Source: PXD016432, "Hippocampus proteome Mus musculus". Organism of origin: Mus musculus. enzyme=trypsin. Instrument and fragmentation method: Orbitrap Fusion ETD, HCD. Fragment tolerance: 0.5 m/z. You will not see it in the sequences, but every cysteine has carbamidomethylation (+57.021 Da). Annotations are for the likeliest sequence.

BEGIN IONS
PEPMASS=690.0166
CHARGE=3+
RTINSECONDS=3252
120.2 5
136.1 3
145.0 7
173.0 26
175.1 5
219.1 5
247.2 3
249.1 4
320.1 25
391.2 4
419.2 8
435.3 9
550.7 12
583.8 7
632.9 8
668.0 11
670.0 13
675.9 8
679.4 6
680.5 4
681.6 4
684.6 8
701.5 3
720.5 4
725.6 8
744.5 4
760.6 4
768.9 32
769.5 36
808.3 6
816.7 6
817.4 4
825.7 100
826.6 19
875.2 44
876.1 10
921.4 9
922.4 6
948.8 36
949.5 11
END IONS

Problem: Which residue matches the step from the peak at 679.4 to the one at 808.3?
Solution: The match is glutamate (E): gap 128.9, residue mass 129.0.

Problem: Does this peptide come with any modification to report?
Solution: Yes, specifically carbamylation on the N-terminus.

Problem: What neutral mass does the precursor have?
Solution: It comes to 2067.028 Da, via (m/z − 1.00728) × 3.

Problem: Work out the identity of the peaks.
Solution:
175.1  y1 +R
435.3  y3 +FI
679.4  y5 +ED
808.3  y6 +E
921.4  y7 +L
668.0  y10²⁺ +RKE
725.6  y11²⁺ +D
768.9  y12²⁺ +S
825.7  y13²⁺ +I
875.2  y14²⁺ +V
583.8  y14³⁺
948.8  y15²⁺ +F
632.9  y15³⁺
173.0  b1 +(carb)-E
320.1  b2 +F
419.2  b3 +V
817.4  b13²⁺
145.0  a1
391.2  a3
120.2  F immonium
922.4  y7 13C

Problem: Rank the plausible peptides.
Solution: (carb)-EFVISDRKELEEDFIR [good, 90%]

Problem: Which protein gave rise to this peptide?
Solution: Coactosin-like protein (Cotl1, Q9CQI6), residues 111 to 126.